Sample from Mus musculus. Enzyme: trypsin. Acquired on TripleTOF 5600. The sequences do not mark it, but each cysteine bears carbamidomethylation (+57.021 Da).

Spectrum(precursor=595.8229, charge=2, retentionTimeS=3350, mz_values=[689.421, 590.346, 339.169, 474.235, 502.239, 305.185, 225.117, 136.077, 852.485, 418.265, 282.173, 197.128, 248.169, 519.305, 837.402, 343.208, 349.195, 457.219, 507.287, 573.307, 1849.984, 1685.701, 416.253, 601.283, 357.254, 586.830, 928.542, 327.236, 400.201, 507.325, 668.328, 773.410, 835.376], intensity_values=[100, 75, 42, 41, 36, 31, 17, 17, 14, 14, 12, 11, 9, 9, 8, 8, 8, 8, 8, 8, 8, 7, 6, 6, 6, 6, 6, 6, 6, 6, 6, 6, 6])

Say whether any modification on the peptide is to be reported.
Yes, record cyclisation to pyroglutamate on the N-terminus.

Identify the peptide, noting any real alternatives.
{"[Gln->pyro-Glu]-QLGGYVATIGTK": "99%"}

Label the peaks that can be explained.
[(305.185, "y_3"), (418.265, "y_4"), (519.305, "y_5"), (590.346, "y_6"), (689.421, "y_7"), (852.485, "y_8"), (339.169, "b_4"), (502.239, "b_5"), (197.128, "a_2"), (474.235, "a_5"), (586.830, "precursor-H2O 2+"), (136.077, "Imm-Y")]

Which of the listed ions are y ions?
y3, y4, y5, y6, y7 and y8.